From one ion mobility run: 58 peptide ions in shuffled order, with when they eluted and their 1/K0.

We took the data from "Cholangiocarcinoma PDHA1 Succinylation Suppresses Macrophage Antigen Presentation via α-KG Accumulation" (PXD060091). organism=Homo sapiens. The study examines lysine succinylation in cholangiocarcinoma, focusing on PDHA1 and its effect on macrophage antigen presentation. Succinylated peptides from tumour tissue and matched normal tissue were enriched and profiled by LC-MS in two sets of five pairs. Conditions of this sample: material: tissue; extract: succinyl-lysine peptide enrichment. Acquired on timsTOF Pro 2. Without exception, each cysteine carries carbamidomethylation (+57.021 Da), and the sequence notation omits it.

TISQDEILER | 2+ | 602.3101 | 21.5 min | 0.915
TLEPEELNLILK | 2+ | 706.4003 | 49.3 min | 0.974
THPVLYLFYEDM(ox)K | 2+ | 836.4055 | 40.3 min | 1.080
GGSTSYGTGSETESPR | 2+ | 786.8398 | 7.1 min | 0.982
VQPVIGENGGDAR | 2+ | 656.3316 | 13.1 min | 0.914
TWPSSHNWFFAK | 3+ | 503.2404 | 38.6 min | 0.829
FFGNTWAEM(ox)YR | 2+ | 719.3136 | 36.1 min | 0.990
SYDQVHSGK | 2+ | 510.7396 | 4.5 min | 0.855
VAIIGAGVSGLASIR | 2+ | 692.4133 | 44.3 min | 0.982
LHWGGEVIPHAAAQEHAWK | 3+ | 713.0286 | 25.9 min | 0.981
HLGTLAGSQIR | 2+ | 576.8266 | 13.3 min | 0.912
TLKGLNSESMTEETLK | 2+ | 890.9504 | 22.8 min | 1.125
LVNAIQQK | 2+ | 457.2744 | 16.0 min | 0.789
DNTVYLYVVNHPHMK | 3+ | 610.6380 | 29.3 min | 0.852
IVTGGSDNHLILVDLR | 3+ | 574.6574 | 38.3 min | 0.857
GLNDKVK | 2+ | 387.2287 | 5.0 min | 0.757
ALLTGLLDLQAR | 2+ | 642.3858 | 52.2 min | 0.974
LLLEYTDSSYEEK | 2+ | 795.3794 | 32.1 min | 1.064
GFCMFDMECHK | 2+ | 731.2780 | 32.0 min | 1.002
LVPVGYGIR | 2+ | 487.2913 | 27.8 min | 0.833
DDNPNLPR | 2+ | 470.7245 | 10.3 min | 0.793
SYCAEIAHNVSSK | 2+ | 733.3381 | 12.9 min | 1.014
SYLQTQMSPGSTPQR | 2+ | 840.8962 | 19.8 min | 1.054
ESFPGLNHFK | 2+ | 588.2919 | 25.4 min | 0.898
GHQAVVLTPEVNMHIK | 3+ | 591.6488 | 26.7 min | 0.903
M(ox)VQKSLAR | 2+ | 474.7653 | 4.6 min | 0.836
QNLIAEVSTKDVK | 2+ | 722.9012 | 23.6 min | 1.044
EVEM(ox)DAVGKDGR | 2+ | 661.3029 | 5.8 min | 0.957
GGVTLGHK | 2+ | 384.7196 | 5.8 min | 0.754
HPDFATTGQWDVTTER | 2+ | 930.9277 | 26.9 min | 1.139
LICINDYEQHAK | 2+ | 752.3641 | 21.4 min | 1.048
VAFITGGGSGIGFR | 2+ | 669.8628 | 39.5 min | 0.965
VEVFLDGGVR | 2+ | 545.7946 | 31.6 min | 0.853
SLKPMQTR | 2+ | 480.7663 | 6.1 min | 0.845
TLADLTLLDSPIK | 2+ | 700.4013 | 50.8 min | 1.022
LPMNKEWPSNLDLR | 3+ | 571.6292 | 35.7 min | 0.815
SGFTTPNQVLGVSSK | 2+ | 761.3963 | 31.6 min | 0.993
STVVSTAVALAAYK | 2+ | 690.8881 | 39.2 min | 1.053
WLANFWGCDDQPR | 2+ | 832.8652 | 46.0 min | 1.054
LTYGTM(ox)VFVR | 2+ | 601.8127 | 29.8 min | 0.910
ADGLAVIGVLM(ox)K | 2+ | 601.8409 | 43.0 min | 0.931
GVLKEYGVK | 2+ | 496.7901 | 12.2 min | 0.879
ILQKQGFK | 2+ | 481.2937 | 7.1 min | 0.829
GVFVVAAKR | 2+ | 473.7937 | 14.7 min | 0.839
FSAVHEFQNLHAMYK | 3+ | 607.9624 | 29.6 min | 0.852
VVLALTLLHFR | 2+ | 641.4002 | 52.0 min | 0.997
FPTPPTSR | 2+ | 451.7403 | 12.7 min | 0.802
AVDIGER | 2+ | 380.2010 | 8.9 min | 0.728
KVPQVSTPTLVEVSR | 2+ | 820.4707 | 28.0 min | 1.073
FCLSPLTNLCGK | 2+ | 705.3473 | 43.4 min | 0.984
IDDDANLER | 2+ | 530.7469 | 10.2 min | 0.841
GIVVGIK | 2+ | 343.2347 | 21.2 min | 0.720
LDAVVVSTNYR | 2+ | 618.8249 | 25.5 min | 0.909
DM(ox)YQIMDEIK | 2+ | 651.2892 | 34.4 min | 0.951
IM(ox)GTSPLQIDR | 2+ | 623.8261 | 23.2 min | 0.907
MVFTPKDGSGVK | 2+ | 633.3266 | 14.1 min | 0.956
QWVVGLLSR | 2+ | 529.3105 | 43.4 min | 0.873
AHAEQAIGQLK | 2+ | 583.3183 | 9.6 min | 0.908